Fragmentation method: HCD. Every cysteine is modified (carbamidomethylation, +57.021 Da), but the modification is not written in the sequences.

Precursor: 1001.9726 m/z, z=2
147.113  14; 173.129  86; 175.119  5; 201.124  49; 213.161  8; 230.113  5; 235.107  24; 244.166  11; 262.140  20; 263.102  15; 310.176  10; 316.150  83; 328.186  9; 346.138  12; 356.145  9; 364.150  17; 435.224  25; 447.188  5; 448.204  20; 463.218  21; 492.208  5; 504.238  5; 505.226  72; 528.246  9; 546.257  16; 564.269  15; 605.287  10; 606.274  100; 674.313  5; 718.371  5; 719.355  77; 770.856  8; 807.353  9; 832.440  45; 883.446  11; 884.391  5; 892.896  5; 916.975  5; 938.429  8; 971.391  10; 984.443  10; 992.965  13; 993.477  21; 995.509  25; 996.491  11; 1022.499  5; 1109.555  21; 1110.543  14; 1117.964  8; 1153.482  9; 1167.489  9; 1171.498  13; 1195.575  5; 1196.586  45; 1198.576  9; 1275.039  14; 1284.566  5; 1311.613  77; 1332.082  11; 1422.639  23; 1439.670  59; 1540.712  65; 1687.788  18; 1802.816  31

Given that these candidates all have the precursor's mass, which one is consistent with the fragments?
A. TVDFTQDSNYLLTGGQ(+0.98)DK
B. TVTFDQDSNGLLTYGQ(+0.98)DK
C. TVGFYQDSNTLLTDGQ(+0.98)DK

Best fit: A
Ion matches (b and y): 23 for A, 12 for B and 5 for C.

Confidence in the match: 99%
Assigned peaks: 147.113 y1, 173.129 a2, 201.124 b2, 230.113 int TQ, 235.107 int DF-CO, 262.140 y2, 263.102 int DF, 316.150 b3, 346.138 int DFT-H2O, 364.150 int DFT, 435.224 a4, 448.204 y4, 463.218 b4, 492.208 int DFTQ, 505.226 y5, 546.257 b5-H2O, 564.269 b5, 606.274 y6, 674.313 b6-H2O, 719.355 y7, 770.856 y14 2+, 807.353 b7, 832.440 y8, 892.896 y16-H2O 2+, 992.965 p-H2O 2+, 995.509 y9, 1109.555 y10, 1153.482 b10-H2O, 1171.498 b10, 1196.586 y11, 1284.566 b11, 1311.613 y12, 1422.639 y13-NH3, 1439.670 y13, 1540.712 y14, 1687.788 y15, 1802.816 y16